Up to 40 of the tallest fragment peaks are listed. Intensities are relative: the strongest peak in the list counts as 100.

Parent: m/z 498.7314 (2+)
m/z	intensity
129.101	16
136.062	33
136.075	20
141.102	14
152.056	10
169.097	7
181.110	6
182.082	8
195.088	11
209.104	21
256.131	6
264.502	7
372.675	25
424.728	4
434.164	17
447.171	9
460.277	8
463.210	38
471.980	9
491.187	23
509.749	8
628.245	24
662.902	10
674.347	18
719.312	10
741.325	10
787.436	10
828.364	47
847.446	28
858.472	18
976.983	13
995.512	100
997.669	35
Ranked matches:
#1 APSIHGHDY (0.99)
Mods: none
Molecular formula: C44H61N13O14
Precursor mass error: +2.2 ppm
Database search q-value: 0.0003
Organism: Homo sapiens
Neutral mass: 995.448 Da
Order not shown by the fragments: H7-D8
Annotation: 828.364 is y(7)+; 463.210 is y(8)++; 628.245 is y(5)+; 491.187 is y(4)+; 136.075 is immonium Y; 434.164 is y(3)+; 141.102 is a(2)+; 741.325 is y(6)+; 447.171 is internal HGHD; 182.082 is y(1)+; 169.097 is b(2)+; 256.131 is b(3)+

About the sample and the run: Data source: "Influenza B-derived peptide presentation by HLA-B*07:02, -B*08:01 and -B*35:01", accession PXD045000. Species: Homo sapiens. Sample details: strain: C1R.B*35:01; material: B-lymphoblastoid cells; genotype: transfected with HLA-B*35:01; treatment: uninfected; extract: HLA class I peptides immunopurified with W6/32 antibody; fraction: pool 8. Digestion protocol: none (no protease). Tandem mass spectra were obtained on Q Exactive.